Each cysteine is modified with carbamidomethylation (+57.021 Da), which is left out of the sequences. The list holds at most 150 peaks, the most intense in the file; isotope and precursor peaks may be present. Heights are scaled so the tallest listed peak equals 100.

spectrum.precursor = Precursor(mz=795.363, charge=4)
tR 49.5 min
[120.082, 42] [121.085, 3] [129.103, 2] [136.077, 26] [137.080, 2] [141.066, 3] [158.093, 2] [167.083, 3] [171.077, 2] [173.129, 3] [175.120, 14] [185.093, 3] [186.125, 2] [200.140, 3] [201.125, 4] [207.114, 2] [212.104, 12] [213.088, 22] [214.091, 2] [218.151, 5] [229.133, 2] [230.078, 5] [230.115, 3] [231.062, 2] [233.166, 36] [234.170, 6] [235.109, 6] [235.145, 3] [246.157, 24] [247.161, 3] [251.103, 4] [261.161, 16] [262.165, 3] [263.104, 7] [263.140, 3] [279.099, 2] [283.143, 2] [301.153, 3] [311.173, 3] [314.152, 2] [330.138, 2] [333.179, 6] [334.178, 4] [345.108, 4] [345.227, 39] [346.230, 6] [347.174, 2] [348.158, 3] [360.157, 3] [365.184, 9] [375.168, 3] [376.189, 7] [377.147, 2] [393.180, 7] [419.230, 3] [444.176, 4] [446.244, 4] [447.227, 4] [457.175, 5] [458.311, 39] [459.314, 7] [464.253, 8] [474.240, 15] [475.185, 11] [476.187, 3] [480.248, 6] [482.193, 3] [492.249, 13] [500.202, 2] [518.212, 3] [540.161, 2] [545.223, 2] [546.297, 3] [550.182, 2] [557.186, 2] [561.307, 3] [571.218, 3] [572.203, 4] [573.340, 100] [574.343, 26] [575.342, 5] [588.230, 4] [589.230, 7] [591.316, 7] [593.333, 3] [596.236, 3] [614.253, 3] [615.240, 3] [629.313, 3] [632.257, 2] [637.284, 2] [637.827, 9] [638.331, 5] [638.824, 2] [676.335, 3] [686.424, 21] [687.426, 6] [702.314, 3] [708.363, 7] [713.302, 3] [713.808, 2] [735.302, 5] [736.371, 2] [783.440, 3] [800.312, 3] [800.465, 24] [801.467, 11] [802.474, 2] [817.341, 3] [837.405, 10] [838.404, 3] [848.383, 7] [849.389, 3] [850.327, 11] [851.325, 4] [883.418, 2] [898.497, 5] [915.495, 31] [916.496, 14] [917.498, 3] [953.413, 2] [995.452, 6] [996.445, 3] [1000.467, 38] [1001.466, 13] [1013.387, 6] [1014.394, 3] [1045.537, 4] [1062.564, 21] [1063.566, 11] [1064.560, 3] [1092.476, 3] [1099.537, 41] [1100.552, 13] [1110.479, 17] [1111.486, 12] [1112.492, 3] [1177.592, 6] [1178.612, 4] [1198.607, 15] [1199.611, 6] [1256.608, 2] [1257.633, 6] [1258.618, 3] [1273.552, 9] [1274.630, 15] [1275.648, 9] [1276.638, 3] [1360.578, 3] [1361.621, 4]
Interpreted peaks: y1 +R 175.120, y2 +A 246.157, y3 +V 345.227, y4 +I 458.311, y5 +D 573.340, y6 +L 686.424, y7 +N 800.465, y8 +D 915.495, y9 +F 1062.564, y10 +D 1177.592, y11++ +P 637.827, b2 +FL 261.161, b3 +D 376.189, b5 +GK 561.307, b6 +D 676.335, b8 +GD 848.383, b9 +F 995.452, b10 +D 1110.479, b11 +Y 1273.552, b12 +S 1360.578, y1-NH3 158.093, y2-NH3 229.133, y7-NH3 783.440, y9-NH3 1045.537, y11-NH3++ 629.313, a2 233.166, internal TV-CO 173.129, internal PD-CO 185.093, internal GK 186.125, internal TV 201.125, internal NP 212.104, internal PD 213.088, internal DN 230.078, internal DD 231.062, internal DF-CO 235.109, internal YS 251.103, internal DF 263.104, internal DY 279.099, internal DGK 301.153, internal DDN 345.108, internal PDF 360.157, internal FDN 377.147, internal VDDN 444.176, internal PDFD 475.185, internal PDFDN 589.230, internal PDFDNL 702.314, F immonium 120.082, Y immonium 136.077, F immonium isotope 121.085, Y immonium isotope 137.080, internal PD isotope 214.091, a2 isotope 234.170, y2 isotope 247.161, b2 isotope 262.165, y3 isotope 346.230, y4 isotope 459.314, internal PDFD isotope 476.187, y5 isotope 574.343, y5 2nd isotope 575.342, y11++ isotope 638.331, y6 isotope 687.426, y7 isotope 801.467, y7 2nd isotope 802.474, b8 isotope 849.389, y8 isotope 916.496, y8 2nd isotope 917.498, y9 isotope 1063.566, y9 2nd isotope 1064.560, b10 isotope 1111.486, b10 2nd isotope 1112.492
Possible peptides: {"FLDGKDGDFDYSTVDDNPDFDNLDIVAR": "almost certain, 99%"}
Mods: none
Elemental formula: C139H200N34O52
Theoretical neutral mass: 3177.4051 Da
Explained intensity: 64%
Bond coverage: 20 of 27
Protein match: Coiled-coil domain-containing protein 97 (CCDC97, Q96F63)
Protein positions: 293-320
Taxon: Homo sapiens

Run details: The material is from Homo sapiens. The enzyme used for digestion was trypsin. Precursor fragmentation: HCD.